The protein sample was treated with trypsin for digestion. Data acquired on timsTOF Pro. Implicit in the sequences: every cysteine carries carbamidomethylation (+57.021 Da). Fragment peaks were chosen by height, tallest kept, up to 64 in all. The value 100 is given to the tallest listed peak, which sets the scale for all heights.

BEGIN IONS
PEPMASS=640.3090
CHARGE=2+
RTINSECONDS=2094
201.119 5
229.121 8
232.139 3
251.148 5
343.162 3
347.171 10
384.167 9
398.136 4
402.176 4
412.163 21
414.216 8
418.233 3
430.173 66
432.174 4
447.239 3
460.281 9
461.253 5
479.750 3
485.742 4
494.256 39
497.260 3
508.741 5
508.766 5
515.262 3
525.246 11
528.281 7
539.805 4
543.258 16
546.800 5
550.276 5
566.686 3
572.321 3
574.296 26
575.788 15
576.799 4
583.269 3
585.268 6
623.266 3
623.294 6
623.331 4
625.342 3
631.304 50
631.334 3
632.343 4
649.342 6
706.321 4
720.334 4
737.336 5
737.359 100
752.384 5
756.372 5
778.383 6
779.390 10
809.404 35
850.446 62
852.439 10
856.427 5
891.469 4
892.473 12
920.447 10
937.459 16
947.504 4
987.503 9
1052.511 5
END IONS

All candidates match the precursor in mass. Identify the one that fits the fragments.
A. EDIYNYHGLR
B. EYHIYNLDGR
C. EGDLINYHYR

EYHIYNLDGR, option B. Matched b and y ions stand at 1 for A, 11 for B and 1 for C.

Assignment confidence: very high, 99%
Fragment ions: 232.139 is y2, 347.171 is y3, 574.296 is y5, 737.359 is y6, 850.446 is y7, 987.503 is y8, 494.256 is y8++, 575.788 is y9++, 430.173 is b3, 543.258 is b4, 706.321 is b5, 720.334 is y6-NH3, 485.742 is y8-NH3++, 412.163 is b3-H2O, 525.246 is b4-H2O, 402.176 is a3, 515.262 is a4, 631.304 is prec-H2O++, 229.121 is internal LD, 343.162 is internal NLD, 414.216 is internal YHI